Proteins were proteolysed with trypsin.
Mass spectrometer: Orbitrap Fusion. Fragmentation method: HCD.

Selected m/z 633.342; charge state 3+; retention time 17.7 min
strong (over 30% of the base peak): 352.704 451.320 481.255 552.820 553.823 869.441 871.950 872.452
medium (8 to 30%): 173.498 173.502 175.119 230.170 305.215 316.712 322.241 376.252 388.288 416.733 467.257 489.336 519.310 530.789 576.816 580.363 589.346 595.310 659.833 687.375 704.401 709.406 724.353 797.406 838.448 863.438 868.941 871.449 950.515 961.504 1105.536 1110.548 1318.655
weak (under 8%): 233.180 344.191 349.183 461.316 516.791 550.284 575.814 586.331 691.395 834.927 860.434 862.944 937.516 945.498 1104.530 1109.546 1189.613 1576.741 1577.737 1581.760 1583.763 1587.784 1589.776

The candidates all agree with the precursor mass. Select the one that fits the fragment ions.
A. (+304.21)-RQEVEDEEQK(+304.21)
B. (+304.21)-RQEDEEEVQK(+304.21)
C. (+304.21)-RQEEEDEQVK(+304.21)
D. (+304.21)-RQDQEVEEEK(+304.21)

D; (+304.21)-RQDQEVEEEK(+304.21). Ion types: b and y; matched: 3 for A, 3 for B, 3 for C and 17 for D.

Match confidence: confident, 99%
Fragment annotation:
b3²⁺: 352.704
b5²⁺: 481.255
y1: 451.320
b9²⁺: 724.353
y2: 580.363
b5: 961.504
tag ion: 305.215
b3: 704.401
b7²⁺: 595.310
y3: 709.406
y4: 838.448
b6²⁺: 530.789
b8: 1318.655
b8²⁺: 659.833
b3-NH3: 687.375
b4²⁺: 416.733
b3-NH3²⁺: 344.191
b7: 1189.613
b1: 461.316
y5: 937.516
y3-H2O: 691.395